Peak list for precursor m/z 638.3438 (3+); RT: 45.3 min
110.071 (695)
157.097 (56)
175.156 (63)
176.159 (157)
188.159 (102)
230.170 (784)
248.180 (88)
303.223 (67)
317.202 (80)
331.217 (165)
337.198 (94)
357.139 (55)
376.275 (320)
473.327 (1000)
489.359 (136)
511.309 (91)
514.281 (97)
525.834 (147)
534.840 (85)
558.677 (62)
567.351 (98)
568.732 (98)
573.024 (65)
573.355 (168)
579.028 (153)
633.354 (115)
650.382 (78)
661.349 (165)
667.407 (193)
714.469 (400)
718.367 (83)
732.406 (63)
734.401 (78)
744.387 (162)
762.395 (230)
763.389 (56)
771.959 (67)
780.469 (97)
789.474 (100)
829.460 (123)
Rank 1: [TMT6plex]-TPRT[Phospho]PRT[Phospho]PQLK[TMT6plex]
Confidence in the match: 98%
Modified residues: a TMT 6/10/11-plex tag on the N-terminus, phosphorylation on T4, phosphorylation on T7 and a TMT 6/10/11-plex tag on K11
Molecular formula: C72[13C]8H141N21[15N]2O26P2
Theoretical neutral mass: 1912.0102 Da
Error: -0.4 ppm
Intensity explained: 33%
Source protein: La-related protein 1 (LARP1, Q6PKG0)
Measured neutral mass: 1912.010 Da
Stretches of unproven order: P2-T7, P8-Q9
Identified fragments:
intact tag: 230.170
a1: 303.223
b1: 331.217
y1: 376.275
y2: 489.359
y7-H3PO4^2+: 525.834
b3-NH3: 567.351
b4-H3PO4: 667.407
y4: 714.469

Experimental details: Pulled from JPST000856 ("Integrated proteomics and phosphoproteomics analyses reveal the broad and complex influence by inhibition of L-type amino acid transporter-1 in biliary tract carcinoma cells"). The sample originates from Homo sapiens. Sample conditions: strain: KKU-100; material: biliary tract cancer cells; extract: IMAC phosphopeptide enrichment. Peptides were produced with trypsin as the protease. Data acquired on Q Exactive.